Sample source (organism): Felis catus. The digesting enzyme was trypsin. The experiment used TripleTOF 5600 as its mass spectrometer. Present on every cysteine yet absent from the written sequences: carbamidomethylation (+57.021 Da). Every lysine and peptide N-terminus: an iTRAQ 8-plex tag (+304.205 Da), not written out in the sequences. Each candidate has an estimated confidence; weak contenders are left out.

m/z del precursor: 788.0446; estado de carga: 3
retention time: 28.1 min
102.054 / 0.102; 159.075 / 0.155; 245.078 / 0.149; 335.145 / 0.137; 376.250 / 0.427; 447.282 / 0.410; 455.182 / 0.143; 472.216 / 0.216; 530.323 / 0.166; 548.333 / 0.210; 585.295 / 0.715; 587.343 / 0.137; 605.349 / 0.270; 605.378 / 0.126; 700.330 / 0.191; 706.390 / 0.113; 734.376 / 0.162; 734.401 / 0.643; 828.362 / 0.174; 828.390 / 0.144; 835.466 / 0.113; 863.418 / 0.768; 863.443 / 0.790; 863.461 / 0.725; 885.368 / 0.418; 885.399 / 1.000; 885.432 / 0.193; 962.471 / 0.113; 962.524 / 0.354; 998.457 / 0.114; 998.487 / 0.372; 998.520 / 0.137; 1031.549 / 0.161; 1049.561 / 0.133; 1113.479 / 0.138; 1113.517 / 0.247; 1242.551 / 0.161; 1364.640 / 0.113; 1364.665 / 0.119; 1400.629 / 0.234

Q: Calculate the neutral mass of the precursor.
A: Subtract 1.00728 from the m/z and multiply the result by 3: 2361.112 Da.

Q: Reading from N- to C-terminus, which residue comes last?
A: That is arginine (R).

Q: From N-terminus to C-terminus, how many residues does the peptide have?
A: The peptide is 20 residues long.

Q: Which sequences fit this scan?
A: AATGEEVSAEDLGGADLHCR - confident

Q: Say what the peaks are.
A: immonium E at 102.054; TG internal at 159.075; ED internal at 245.078; y2 at 335.145; b1 at 376.250; b2 at 447.282; y3-NH3 at 455.182; y3 at 472.216; b3-H2O at 530.323; b3 at 548.333; y4 at 585.295; b4-H2O at 587.343; b4 at 605.349; y5 at 700.330; b5 at 734.401; y7 at 828.390; b6 at 863.443; y8 at 885.399; b7 at 962.524; y9 at 998.487; b8-H2O at 1031.549; b8 at 1049.561; y10 at 1113.517; y11 at 1242.551; b11 at 1364.640; y13 at 1400.629

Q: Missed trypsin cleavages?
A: No site was missed.

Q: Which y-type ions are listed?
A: y2, y3, y4, y5, y7, y8, y9, y10, y11 and y13.

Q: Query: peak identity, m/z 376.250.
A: The ion b1 accounts for m/z 376.250: the first residue (A), charge 1+.